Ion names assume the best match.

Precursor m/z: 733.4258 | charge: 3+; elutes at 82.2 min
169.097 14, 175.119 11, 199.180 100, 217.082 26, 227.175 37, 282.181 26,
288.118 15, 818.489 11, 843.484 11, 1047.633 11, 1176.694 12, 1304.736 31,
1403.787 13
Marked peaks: 175.119 y1; 818.489 y7; 1047.633 y9; 1304.736 y11; 1403.787 y12; 227.175 b2; 199.180 a2; 169.097 int(AP); 217.082 int(SE); 282.181 int(PAL); 288.118 int(SEA)
Best candidate: LLSEAPALVEQTKFNVLVAR 90%
Modifications: none
Precursor error: +3.9 ppm
Backbone bonds with an ion: 6 of 19
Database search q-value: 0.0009
Residues whose order the peaks leave open: S3-L8, E10-Q11, T12-K13, F14-A19

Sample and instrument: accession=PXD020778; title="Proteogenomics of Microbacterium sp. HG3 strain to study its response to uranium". The sample derives from Microbacterium sp. Experimental condition: strain: HG3. Protein digestion was performed with trypsin. The mass spectrometer was Q Exactive HF.